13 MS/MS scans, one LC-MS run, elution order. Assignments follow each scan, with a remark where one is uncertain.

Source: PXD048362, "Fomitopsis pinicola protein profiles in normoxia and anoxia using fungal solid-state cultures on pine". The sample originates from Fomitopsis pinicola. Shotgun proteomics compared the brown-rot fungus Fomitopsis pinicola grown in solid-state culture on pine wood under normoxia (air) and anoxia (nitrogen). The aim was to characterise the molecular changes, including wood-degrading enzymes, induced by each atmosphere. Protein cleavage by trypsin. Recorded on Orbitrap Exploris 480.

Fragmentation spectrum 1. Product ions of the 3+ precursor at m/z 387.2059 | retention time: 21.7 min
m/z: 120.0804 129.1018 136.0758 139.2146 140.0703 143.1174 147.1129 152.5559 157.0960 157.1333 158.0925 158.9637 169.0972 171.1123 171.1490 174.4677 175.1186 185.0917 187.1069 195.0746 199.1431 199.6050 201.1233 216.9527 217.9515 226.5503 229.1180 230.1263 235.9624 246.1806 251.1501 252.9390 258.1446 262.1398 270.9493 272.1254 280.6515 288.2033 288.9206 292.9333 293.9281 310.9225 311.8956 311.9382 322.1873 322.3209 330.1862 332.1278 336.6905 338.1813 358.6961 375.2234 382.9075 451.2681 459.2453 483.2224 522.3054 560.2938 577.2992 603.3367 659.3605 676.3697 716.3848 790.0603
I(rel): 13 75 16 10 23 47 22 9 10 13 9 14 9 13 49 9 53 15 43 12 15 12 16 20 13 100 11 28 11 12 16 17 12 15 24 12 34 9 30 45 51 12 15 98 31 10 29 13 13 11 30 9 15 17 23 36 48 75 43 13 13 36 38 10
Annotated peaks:
175.1186  y1
288.2033  y2
451.2681  y3
522.3054  y4
659.3605  y5
330.1862  y5^2
251.1501  b2
338.1813  b3
158.0925  y1-17
136.0758  Imm-Y
Candidates, best first:
1. HLSYHAYLR [90%]
Cleavages seen: 7 of 8

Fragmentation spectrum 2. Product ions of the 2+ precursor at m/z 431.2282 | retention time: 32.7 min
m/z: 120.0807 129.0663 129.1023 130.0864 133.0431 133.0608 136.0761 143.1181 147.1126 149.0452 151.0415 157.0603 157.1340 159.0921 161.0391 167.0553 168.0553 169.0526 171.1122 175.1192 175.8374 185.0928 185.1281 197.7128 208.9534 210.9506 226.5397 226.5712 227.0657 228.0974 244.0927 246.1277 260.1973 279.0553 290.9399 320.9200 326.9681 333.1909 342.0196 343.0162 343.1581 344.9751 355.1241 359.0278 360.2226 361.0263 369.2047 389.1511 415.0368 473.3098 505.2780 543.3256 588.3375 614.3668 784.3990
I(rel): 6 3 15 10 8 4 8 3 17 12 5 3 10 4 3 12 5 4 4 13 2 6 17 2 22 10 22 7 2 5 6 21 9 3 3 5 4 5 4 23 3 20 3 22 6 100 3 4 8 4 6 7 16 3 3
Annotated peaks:
147.1126  y1
360.2226  y4
473.3098  y5
588.3375  y6
389.1511  b3
129.1023  y1-18
130.0864  y1-17
133.0431  a1
246.1277  a2
Candidates, best first:
1. C(cam)LDIGGVK [98%]
Cleavages seen: 4 of 7

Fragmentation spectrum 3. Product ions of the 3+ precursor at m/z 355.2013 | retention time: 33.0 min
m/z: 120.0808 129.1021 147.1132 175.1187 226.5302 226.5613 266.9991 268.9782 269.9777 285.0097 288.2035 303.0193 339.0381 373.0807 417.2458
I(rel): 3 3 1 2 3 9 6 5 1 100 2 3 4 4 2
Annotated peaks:
175.1187  y1
288.2035  y2
417.2458  y3
120.0808  Imm-F
Candidates, best first:
1. KTNGVFELR [90%]
Cleavages seen: 3 of 8

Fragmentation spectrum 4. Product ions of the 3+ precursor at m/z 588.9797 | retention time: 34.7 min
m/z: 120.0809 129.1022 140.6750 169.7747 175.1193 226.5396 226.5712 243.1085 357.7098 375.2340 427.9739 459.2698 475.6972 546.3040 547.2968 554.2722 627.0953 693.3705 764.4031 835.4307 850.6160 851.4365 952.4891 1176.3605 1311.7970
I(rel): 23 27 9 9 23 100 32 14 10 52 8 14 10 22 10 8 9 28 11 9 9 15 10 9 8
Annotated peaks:
175.1193  y1
459.2698  y4
546.3040  y5
693.3705  y6
764.4031  y7
851.4365  y8
952.4891  y9
120.0809  Imm-F
Candidates, best first:
1. AKDKDAIATSAFSGLNR [90%]
Cleavages seen: 7 of 16

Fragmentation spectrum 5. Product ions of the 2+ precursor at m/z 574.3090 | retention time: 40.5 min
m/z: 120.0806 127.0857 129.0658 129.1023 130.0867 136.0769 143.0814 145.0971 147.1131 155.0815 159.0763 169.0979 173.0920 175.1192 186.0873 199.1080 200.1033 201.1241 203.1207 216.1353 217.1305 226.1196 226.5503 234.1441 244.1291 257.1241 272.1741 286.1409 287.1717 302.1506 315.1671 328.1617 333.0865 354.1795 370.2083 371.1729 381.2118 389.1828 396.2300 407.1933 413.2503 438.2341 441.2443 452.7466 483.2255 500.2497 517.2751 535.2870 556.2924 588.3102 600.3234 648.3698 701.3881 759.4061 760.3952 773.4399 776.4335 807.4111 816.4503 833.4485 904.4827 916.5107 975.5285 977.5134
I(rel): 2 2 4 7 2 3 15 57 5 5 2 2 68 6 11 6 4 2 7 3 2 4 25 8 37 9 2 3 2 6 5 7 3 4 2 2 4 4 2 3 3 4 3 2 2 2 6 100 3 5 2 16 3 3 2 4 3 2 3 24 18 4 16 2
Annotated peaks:
147.1131  y1
234.1441  y2
381.2118  y3
438.2341  y4
535.2870  y5
648.3698  y6
776.4335  y7
833.4485  y8
904.4827  y9
452.7466  y9^2
975.5285  y10
173.0920  b2
244.1291  b3
315.1671  b4
500.2497  b6
129.1023  y1-18
130.0867  y1-17
517.2751  y5-18
759.4061  y7-17
155.0815  b2-18
226.1196  b3-18
354.1795  b5-18
483.2255  b6-17
145.0971  a2
216.1353  a3
287.1717  a4
129.0658  int AG
143.0814  int AA
186.0873  int GQ
200.1033  int AAG
257.1241  int AGQ
302.1506  int PGF
328.1617  int AAGQ
370.2083  int AGQI
389.1828  int PGFS
120.0806  Imm-F
Candidates, best first:
1. TAAAGQIPGFSK [99%]
Cleavages seen: 10 of 11

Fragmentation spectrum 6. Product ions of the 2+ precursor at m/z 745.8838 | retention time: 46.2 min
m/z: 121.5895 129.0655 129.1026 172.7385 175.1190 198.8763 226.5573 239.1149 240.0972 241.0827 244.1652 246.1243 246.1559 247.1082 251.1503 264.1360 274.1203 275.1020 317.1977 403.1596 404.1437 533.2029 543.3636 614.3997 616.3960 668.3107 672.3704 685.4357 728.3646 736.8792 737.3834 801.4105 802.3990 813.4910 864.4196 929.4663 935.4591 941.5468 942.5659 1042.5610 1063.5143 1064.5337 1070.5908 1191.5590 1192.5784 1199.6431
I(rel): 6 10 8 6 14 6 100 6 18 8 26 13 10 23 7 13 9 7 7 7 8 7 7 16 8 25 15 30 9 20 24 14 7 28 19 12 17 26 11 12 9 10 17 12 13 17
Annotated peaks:
175.1190  y1
246.1559  y2
317.1977  y3
543.3636  y5
614.3997  y6
685.4357  y7
813.4910  y8
941.5468  y9
1070.5908  y10
1199.6431  y11
274.1203  b2-18
275.1020  b2-17
403.1596  b3-18
404.1437  b3-17
264.1360  a2
736.8792  p-18^2
737.3834  p-17^2
Candidates, best first:
1. QYEEQQAALLAAR [99%]
Cleavages seen: 10 of 12
Likely also present: HLGPLDSSGAQQLQEASAAQPK (3+), giving y2 244.1652, b2 251.1503, y7 672.3704, y8 801.4105, b9 864.4196, y9 929.4663, b10 935.4591, b11 1063.5143

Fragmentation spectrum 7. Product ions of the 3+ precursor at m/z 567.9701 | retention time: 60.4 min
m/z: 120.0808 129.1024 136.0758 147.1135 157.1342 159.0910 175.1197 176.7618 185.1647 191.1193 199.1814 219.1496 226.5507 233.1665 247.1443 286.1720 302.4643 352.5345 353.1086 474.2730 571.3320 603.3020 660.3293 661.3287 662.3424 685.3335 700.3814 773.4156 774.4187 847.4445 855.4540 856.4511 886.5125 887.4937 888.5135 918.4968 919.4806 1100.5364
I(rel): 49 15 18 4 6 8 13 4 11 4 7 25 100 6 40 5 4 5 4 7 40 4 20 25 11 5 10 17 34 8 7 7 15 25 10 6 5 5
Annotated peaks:
175.1197  y1
474.2730  y3
571.3320  y4
286.1720  y4^2
700.3814  y5
847.4445  y6
918.4968  y7
855.4540  b8
1100.5364  y9-18
662.3424  b12-18^2
185.1647  a2
120.0808  Imm-F
159.0910  Imm-W
856.4511  b8 M+1
Candidates, best first:
1. VLKENAEAFEPIWR [90%]
Cleavages seen: 6 of 13

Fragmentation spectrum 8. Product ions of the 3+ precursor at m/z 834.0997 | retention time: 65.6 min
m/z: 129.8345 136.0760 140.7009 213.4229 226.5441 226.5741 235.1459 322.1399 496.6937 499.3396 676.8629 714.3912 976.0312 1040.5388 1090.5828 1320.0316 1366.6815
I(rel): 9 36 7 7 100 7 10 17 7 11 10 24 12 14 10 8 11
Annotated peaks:
714.3912  y7
976.0312  y18^2
1040.5388  y19^2
322.1399  b3
136.0760  Imm-Y
Candidates, best first:
1. SAYVEGDILKNERVPDPGAWGVK [60%]

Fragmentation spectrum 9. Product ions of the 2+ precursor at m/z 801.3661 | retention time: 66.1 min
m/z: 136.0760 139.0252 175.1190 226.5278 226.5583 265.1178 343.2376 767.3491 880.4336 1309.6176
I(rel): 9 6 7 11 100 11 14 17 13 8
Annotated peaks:
175.1190  y1
767.3491  y5
880.4336  y6
1309.6176  y10
265.1178  a2
136.0760  Imm-Y
Candidates, best first:
1. EYTNDVLYENWR [90%]
Cleavages seen: 4 of 11

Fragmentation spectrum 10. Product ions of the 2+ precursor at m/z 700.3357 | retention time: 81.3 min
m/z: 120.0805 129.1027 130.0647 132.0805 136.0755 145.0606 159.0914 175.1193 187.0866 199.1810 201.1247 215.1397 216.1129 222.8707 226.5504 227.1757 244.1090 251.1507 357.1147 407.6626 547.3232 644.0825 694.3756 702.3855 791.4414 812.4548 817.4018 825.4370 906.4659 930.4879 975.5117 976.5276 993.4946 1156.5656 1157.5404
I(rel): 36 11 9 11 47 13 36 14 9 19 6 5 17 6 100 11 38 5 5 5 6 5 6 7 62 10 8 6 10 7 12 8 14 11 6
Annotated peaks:
175.1193  y1
547.3232  y5
694.3756  y6
791.4414  y7
906.4659  y8
993.4946  y9
1156.5656  y10
244.1090  b2
216.1129  a2
215.1397  int TL
120.0805  Imm-F
136.0755  Imm-Y
159.0914  Imm-W
Candidates, best first:
1. GWYSDPFTLTGR [99%]
Cleavages seen: 7 of 11

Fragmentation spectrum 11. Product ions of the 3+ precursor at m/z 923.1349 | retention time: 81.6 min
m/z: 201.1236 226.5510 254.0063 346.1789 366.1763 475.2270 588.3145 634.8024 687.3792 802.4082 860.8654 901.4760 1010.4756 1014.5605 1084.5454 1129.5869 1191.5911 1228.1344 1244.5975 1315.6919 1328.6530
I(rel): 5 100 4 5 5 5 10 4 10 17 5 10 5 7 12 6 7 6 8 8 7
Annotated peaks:
475.2270  y4
588.3145  y5
687.3792  y6
802.4082  y7
901.4760  y8
1014.5605  y9
1129.5869  y10
1084.5454  y20^2
1191.5911  y22^2
201.1236  b2
Candidates, best first:
1. LSNADVAIREPNATADDLVDVIEGNR [90%]
Cleavages seen: 10 of 25

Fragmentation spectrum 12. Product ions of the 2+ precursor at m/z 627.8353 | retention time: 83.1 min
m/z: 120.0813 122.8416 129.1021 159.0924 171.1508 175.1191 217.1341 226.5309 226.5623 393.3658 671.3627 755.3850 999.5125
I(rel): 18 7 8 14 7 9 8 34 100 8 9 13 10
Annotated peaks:
175.1191  y1
755.3850  y6
999.5125  y8
129.1021  a2
120.0813  Imm-F
Candidates, best first:
1. VGVPFTFAFNR [90%]
Cleavages seen: 3 of 10

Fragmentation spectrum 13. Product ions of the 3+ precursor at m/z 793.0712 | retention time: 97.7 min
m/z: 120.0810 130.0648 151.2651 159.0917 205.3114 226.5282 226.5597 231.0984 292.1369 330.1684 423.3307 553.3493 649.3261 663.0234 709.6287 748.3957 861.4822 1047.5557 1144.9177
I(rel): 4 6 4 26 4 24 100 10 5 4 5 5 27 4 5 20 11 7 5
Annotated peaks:
649.3261  y7
748.3957  y8
861.4822  y9
1047.5557  y10
231.0984  b2
330.1684  b3
159.0917  Imm-W
Candidates, best first:
1. TEVTSLVQDAASGAWLVGTGGTTR [90%]
Cleavages seen: 6 of 23